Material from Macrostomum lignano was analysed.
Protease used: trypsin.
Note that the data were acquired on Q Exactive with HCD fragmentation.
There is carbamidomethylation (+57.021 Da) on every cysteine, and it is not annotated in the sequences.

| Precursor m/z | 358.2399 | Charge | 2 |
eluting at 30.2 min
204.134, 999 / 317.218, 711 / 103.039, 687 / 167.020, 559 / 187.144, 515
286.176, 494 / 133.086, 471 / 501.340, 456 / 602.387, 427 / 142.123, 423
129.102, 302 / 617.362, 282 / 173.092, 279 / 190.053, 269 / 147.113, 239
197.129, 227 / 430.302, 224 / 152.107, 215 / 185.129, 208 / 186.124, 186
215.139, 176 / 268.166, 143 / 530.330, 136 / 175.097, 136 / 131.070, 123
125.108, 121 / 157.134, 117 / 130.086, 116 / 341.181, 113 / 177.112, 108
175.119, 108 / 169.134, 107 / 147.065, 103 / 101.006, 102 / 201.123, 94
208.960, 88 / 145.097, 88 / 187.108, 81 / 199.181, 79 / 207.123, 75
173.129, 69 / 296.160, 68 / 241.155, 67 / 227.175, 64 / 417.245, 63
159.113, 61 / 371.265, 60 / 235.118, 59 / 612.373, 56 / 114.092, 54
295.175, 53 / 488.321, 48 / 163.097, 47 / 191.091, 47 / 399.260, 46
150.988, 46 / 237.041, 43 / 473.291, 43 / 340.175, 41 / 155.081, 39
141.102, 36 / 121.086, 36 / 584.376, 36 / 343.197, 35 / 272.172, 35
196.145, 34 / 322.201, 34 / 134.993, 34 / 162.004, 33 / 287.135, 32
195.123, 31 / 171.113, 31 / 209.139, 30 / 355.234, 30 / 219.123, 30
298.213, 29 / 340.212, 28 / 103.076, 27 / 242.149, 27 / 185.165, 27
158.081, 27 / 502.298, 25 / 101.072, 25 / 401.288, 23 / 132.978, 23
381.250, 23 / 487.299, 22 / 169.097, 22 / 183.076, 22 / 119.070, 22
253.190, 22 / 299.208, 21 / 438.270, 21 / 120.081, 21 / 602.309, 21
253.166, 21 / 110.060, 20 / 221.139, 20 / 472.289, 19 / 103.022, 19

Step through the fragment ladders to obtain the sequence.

Given a precursor m/z of 358.2399 and a charge of 2+, the neutral mass equals 714.465 Da.

y ladder, read from the C-terminal end, beginning with water plus a proton (19.018):
y1 147.113: +128.095 = K
y2 204.134: +57.021 = G
y3 317.218: +113.084 = L/I
y4 430.302: +113.084 = L/I
y5 501.340: +71.038 = A
y6 602.387: +101.047 = T
What is left from the last y ion to MH+: 113.09 = L/I

Take a proton (1.007) as the start and read the b series from the N-terminus:
b2 215.139: +214.132 = possibly L/I + T (order not shown)
b3 286.176: +71.037 = A
b4 399.260: +113.084 = L/I
From the final b ion to the full peptide (MH+, water subtracted): 298.20 = unidentified residues

The spectrum is assigned to LTALIGK, calculated mass 714.464 Da. The ladders do not distinguish L from I.

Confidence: almost certain
Ions assigned: y1-H2O+ (129.102); y1-NH3+ (130.086); y1+ (147.113); y2-H2O+ (186.124); y2-NH3+ (187.108); a2+ (187.144); b2-H2O+ (197.129); y2+ (204.134); b2+ (215.139); b3-H2O+ (268.166); b3+ (286.176); int(ALI) (298.213); y3-H2O+ (299.208); y3+ (317.218); int(ALIG) (355.234); a4+ (371.265); b4-H2O+ (381.250); b4+ (399.260); y4+ (430.302); y5+ (501.340); y6-H2O+ (584.376); y6+ (602.387)